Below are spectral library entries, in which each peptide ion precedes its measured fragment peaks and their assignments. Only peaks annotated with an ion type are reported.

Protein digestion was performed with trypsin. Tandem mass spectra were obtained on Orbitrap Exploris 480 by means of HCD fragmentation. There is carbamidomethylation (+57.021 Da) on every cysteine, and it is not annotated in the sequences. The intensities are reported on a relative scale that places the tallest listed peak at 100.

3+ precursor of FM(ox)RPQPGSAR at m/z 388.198
1. 120.081	100 (imm. F)
2. 175.119	21 (y1)
3. 244.134	13 (y5 2+)
4. 333.188	5 (y3)
5. 366.865	4 (precursor-CH4SO 3+)
6. 390.209	17 (y4)
7. 434.742	13 (y8 2+)
8. 451.219	4 (b3)
9. 476.260	22 (y9-CH4SO 2+)
10. 487.263	38 (y5)
11. 499.750	5 (y9-NH3 2+)
12. 508.257	13 (y9 2+)
13. 598.295	7 (y6-NH3)
14. 676.328	4 (b5)
Probability: 0.99

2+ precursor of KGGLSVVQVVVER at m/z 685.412
1. 158.093	6 (y1-NH3)
2. 169.098	6 (b2-NH3)
3. 175.119	55 (y1)
4. 186.124	11 (b2)
5. 226.118	7 (b3-NH3)
6. 228.135	8 (internal-VQ)
7. 243.146	6 (b3)
8. 287.135	4 (y2-NH3)
9. 304.164	7 (y2)
10. 327.206	5 (internal-VVQ)
11. 328.189	4 (internal-VVE)
12. 328.233	21 (a4)
13. 339.206	6 (b4-NH3)
14. 356.230	21 (b4)
15. 386.206	5 (y3-NH3)
16. 403.231	12 (y3)
17. 415.269	6 (a5)
18. 425.255	6 (b5-H2O)
19. 443.262	7 (b5)
20. 502.300	16 (y4)
21. 514.336	13 (a6)
22. 524.325	6 (b6-H2O)
23. 542.331	19 (b6)
24. 601.369	16 (y5)
25. 613.403	4 (a7)
26. 641.400	11 (b7)
27. 676.414	15 (precursor-H2O 2+)
28. 676.903	23 (precursor-NH3 2+)
29. 729.425	48 (y6)
30. 769.465	4 (b8)
31. 828.494	83 (y7)
32. 868.523	9 (b9)
33. 927.563	39 (y8)
34. 996.593	7 (y9-H2O)
35. 1014.594	100 (y9)
36. 1127.682	12 (y10)
37. 1184.700	30 (y11)
38. 1195.694	4 (b12)
39. 1241.719	99 (y12)
Probability: 0.99